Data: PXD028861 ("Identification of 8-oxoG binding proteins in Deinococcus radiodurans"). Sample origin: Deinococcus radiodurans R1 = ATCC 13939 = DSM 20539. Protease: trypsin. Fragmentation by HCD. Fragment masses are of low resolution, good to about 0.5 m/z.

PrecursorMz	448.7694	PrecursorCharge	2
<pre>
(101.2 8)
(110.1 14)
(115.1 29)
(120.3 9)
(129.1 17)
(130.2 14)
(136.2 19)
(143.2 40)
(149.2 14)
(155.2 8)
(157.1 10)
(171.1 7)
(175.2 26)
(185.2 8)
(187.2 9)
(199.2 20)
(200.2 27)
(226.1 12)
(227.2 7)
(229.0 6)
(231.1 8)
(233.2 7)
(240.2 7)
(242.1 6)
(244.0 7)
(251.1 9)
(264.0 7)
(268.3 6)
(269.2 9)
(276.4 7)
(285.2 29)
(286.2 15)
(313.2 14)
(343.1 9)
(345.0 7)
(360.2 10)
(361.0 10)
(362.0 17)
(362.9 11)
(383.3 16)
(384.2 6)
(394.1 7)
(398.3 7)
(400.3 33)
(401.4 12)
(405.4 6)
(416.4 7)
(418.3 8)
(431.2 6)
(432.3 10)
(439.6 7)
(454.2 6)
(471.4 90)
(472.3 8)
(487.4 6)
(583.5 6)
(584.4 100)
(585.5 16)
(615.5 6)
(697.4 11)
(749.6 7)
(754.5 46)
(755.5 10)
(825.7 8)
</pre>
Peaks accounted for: 115.1 (a2), 143.2 (b2), 157.1 (y1-H2O), 175.2 (y1), 200.2 (b3), 285.2 (y2-H2O), 313.2 (b4), 383.3 (y3-NH3), 398.3 (a5), 400.3 (y3), 401.4 (y3 13C), 471.4 (y4), 472.3 (y4 13C), 584.4 (y5), 585.5 (y5 13C), 697.4 (y6), 754.5 (y7), 755.5 (y7 13C)
Peptide matches:
1. AAGLIAPQR | 0.99
PTMs: none
Error: +0.3 ppm
Bonds covered: 6 of 8
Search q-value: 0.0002
From protein: DUF4388 domain-containing protein (DR_2182, Q9RSE2)
Species: Deinococcus radiodurans
Measured neutral mass: 895.524 Da
Residues whose order the peaks leave open: P7-Q8